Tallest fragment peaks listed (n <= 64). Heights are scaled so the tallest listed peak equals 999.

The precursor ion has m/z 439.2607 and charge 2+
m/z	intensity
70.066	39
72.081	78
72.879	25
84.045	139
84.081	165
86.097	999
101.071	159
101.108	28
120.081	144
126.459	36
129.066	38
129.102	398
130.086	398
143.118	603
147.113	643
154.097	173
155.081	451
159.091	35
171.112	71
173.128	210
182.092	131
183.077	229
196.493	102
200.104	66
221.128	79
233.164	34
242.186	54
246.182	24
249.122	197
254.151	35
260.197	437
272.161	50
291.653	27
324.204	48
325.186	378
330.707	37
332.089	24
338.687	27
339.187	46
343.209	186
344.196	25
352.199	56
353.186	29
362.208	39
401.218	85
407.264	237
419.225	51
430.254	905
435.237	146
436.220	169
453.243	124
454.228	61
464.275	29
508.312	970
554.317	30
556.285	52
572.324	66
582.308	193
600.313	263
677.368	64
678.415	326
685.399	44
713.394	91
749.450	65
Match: QAGITFLK
Est. probability: 99%
Monoisotopic mass: 876.5069 Da
Error: -0.1 ppm
Organism: Sordaria macrospora
Fragment assignments: 84.05 immonium Q-NH3, 84.08 immonium K-NH3, 86.10 immonium L/I, 101.07 a1, 101.11 immonium K, 120.08 immonium F, 129.07 internal AG, 129.10 y1-H2O, 130.09 y1-NH3, 143.12 internal GI-CO, 147.11 y1, 171.11 internal GI, 182.09 b2-H2O, 183.08 b2-NH3, 200.10 b2, 221.13 internal TF-CO, 242.19 y2-H2O, 249.12 internal TF, 254.15 internal GIT-H2O, 260.20 y2, 272.16 internal GIT, 330.71 y6-H2O++, 344.20 internal ITF-H2O, 352.20 b4-H2O, 353.19 b4-NH3, 362.21 internal ITF, 407.26 y3, 419.23 internal GITF, 430.25 prec-H2O++, 453.24 b5-H2O, 454.23 b5-NH3, 508.31 y4, 600.31 b6-H2O, 678.42 y6, 713.39 b7-H2O, 749.45 y7

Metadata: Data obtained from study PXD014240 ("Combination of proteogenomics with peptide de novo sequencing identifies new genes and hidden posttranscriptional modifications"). The origin of the sample is Sordaria macrospora. Sample details: strain: R19027 (wild type); genotype: wild type; genome: PRJNA391581; material: mycelium; time: 7 days; medium: BMM liquid medium; method: trypsin digestion, pH 8. Proteins were proteolysed with trypsin.